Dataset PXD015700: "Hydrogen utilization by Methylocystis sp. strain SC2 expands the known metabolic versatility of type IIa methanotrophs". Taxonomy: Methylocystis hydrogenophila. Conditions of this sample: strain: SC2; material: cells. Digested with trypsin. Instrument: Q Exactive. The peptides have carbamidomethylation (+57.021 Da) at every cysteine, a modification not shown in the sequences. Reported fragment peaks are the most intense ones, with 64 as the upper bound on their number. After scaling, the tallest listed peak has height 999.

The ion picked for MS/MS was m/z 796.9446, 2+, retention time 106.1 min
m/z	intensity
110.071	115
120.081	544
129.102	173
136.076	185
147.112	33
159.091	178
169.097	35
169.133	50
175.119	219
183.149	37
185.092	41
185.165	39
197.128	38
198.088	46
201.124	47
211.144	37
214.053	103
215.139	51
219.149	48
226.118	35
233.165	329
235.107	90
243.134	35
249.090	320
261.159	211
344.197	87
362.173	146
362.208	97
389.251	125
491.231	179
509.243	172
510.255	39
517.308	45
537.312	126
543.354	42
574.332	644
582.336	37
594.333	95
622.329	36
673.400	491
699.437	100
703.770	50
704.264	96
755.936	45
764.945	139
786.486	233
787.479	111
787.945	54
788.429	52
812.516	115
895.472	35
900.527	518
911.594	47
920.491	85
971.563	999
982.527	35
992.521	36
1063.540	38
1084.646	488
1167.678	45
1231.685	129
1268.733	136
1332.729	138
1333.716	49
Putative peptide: FLTM(ox)IANLVGQTLR (confidence 0.99)
Modified residues: oxidation on M4 | Error: -0.6 ppm | Matched intensity: 75% | Residues the ladder does not order: F1-L2, T12-L13
Annotation: immonium F 120.081; y1 175.119; internal-LT-H2O 197.128; internal-LT 215.139; a2 233.165; internal-TM(ox) 249.090; b2 261.159; b3-H2O 344.197; internal-LTM(ox) 362.173; b3 362.208; y3 389.251; b4-H2O 491.231; b4 509.243; y4 517.308; y5 574.332; a5 594.333; b5 622.329; y6 673.400; precursor-CH4SO++ 764.945; y7 786.486; precursor-H2O++ 787.945; precursor-NH3++ 788.429; y8 900.527; b8 920.491; y9 971.563; y10 1084.646; y11-CH4SO 1167.678; y11 1231.685; y12-CH4SO 1268.733; y12 1332.729